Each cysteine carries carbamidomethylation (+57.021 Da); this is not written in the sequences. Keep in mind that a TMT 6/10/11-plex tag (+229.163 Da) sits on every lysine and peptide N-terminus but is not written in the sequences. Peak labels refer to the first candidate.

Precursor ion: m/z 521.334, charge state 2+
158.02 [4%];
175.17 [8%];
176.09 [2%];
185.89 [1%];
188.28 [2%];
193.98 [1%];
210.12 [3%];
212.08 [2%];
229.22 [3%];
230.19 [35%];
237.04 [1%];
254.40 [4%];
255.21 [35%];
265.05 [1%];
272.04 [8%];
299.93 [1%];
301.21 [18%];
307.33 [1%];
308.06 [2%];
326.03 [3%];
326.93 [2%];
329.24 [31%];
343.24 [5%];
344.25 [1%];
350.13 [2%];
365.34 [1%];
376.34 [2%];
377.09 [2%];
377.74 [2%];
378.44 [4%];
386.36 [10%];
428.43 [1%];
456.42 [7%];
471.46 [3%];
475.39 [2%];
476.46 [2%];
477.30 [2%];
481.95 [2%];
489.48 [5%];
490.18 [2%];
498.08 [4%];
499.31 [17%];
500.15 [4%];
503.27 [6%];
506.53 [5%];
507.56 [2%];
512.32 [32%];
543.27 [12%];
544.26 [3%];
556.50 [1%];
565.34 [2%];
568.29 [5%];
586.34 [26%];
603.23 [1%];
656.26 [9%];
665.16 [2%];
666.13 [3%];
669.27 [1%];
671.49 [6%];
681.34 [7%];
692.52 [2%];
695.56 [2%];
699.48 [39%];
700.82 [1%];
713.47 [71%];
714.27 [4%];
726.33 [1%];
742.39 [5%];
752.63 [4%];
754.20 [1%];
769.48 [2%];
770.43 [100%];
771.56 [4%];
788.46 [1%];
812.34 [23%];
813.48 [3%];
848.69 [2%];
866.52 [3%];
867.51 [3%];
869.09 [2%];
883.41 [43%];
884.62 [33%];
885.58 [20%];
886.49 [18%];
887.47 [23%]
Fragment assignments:
  158.02 y1-NH3
  175.17 y1
  272.04 y2
  301.21 a1
  329.24 b1
  343.24 y3
  386.36 b2
  456.42 y4
  471.46 a3
  499.31 b3
  500.15 b3 M+1
  512.32 precursor-H2O++
  543.27 y5
  544.26 y5 M+1
  568.29 b4-H2O
  586.34 b4
  656.26 y6
  671.49 a5
  681.34 b5-H2O
  699.48 b5
  713.47 y7
  770.43 b6
  771.56 b6 M+1
Sequences that fit:
  VGLSLAPR (confidence 99%)
Molecular formula: C44[13C]4H85N12[15N]O12 | Explained intensity: 55% | Taxon: Mus musculus | Measured neutral mass: 1040.653 Da

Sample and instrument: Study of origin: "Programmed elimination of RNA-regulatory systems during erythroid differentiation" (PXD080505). Organisms in this study: Homo sapiens and Mus musculus. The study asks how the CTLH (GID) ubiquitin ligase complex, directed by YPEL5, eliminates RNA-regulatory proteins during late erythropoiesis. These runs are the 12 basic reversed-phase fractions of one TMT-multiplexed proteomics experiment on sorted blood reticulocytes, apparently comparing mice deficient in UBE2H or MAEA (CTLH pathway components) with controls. The sample: material: sorted blood reticulocytes; method: TMT multiplexed, SPS-MS3 with FAIMS; fraction: BPRP fraction 01. Proteins were digested with trypsin. Acquired with CID fragmentation. Expect fragment mass errors of up to 0.5 m/z.